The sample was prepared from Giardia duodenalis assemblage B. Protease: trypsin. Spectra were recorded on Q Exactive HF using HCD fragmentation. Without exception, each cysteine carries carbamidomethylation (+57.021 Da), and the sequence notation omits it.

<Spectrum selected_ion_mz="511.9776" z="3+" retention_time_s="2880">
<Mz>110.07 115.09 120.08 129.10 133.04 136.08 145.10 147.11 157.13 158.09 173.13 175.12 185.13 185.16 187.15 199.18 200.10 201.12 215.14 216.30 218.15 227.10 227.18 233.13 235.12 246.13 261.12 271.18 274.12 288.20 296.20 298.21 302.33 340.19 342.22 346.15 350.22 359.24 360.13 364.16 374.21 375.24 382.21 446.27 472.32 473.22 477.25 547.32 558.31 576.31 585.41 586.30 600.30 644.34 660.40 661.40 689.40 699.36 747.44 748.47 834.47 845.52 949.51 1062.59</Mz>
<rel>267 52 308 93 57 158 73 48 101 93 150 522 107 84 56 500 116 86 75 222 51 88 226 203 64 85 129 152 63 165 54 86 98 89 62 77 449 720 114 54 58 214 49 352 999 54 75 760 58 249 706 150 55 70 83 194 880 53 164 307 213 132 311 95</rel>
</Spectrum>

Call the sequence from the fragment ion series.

The precursor at m/z 511.9776, charge 3+, has a neutral mass of 1532.911 Da.

y ladder from the C-terminus, baseline water + proton = 19.018:
y1 175.12: +156.10 = R
y2 288.20: +113.08 = L/I
y3 359.24: +71.04 = A
y4 472.32: +113.08 = L/I
y5 585.41: +113.09 = L/I
y6 748.47: +163.06 = Y
y7 845.52: +97.05 = P
Subtract the last y ion from the whole peptide (MH+): 688.40 = unidentified residues

The b-ion series, read from the N-terminus, with a start of 1.007 (one proton):
b(n) 350.22: +349.21 = unidentified residues
b(n) 576.31: +226.09 = possibly E + P
b(n) 689.40: +113.09 = L/I
b(n) 949.51: +260.11 = possibly L/I + M(+15.99), or P + Y

Partial sequence: (349.21 Da)(226.09 Da)LPYLLALR. I and L are not distinguished.

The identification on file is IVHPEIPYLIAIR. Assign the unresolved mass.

349.21 = IVH (calculated 349.211)
226.09 = PE (calculated 226.095)
The peptide's calculated mass is 1532.908 Da.

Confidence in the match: 99%
Peak identities: imm(H) at 110.07 | imm(Y) at 136.08 | internal IA-CO at 157.13 | y1-NH3+ at 158.09 | y1+ at 175.12 | internal IA at 185.13 | a2+ at 185.16 | internal PE at 227.10 | internal PY-CO at 233.13 | internal HP at 235.12 | internal PY at 261.12 | y2-NH3+ at 271.18 | y2+ at 288.20 | internal PEI at 340.19 | y3-NH3+ at 342.22 | internal HPE-H2O at 346.15 | b3+ at 350.22 | y3+ at 359.24 | internal HPE at 364.16 | internal IPY at 374.21 | y4+ at 472.32 | internal HPEI at 477.25 | b5+ at 576.31 | y5+ at 585.41 | internal PEIPY at 600.30 | a6+ at 661.40 | b6+ at 689.40 | y6+ at 748.47 | y7+ at 845.52 | b8+ at 949.51
Likely interfering peptide: LIAQCISSITASLR (3+), giving b2+ at 227.18 | b3+ at 298.21 | y3+ at 375.24 | y4+ at 446.27 | y5+ at 547.32 | b5+ at 586.30 | y6+ at 660.40 | y7+ at 747.44 | y8+ at 834.47